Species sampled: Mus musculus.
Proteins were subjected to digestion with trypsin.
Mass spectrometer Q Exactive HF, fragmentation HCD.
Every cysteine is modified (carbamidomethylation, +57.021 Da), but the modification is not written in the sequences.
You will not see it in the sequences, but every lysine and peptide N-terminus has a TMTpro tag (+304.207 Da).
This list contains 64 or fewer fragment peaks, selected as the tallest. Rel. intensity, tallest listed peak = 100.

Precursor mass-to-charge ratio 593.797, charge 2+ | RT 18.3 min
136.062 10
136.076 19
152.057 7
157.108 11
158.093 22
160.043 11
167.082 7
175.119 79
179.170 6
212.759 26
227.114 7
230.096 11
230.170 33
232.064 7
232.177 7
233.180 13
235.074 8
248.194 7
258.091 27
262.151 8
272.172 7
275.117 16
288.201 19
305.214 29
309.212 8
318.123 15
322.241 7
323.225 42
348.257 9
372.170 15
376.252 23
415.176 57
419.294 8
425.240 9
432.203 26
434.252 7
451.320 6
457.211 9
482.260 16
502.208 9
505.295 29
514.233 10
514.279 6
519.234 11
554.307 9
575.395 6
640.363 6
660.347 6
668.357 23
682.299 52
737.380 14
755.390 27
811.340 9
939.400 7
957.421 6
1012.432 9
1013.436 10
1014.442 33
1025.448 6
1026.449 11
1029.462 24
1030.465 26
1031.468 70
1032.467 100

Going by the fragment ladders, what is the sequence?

Precursor neutral mass is 1185.579 Da (m/z 593.797, charge state 2+).

y ladder (C-terminus first), start = water + proton (19.018):
y1 175.119: +156.101 = R
y3 432.203: +257.084 = a gap that may be C(+57.02) + P, or E + Q (this step gives no order)
y4 519.234: +87.031 = S
y5 682.299: +163.065 = Y
y6 811.340: +129.041 = E
Gap from the last y ion to MH+: 375.25 = A with the terminal +304.21

For the b series, read from the N-terminus and start from a proton (1.007):
b1 376.252: +375.245 = A with the terminal +304.21
b2 505.295: +129.043 = E
b3 668.357: +163.062 = Y
b4 755.390: +87.033 = S
MH+ - H2O - last b ion: 413.19 = a gap, left open

These singly charged ions give only part of the sequence: AEYS<257.084>R.

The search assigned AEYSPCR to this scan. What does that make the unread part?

Gap 257.084 -> PC[Carbamidomethyl] (257.083)
Peptide mass: 1185.577 Da (calculated).

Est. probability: 98%
Assigned peaks: 136.076 [Y immonium], 157.108 [y1-H2O], 158.093 [y1-NH3], 175.119 [y1], 305.214 [cleaved tag], 318.123 [y2-NH3], 348.257 [a1], 376.252 [b1], 415.176 [y3-NH3], 432.203 [y3], 502.208 [y4-NH3], 505.295 [b2], 519.234 [y4], 640.363 [a3], 668.357 [b3], 682.299 [y5], 737.380 [b4-H2O], 755.390 [b4], 811.340 [y6]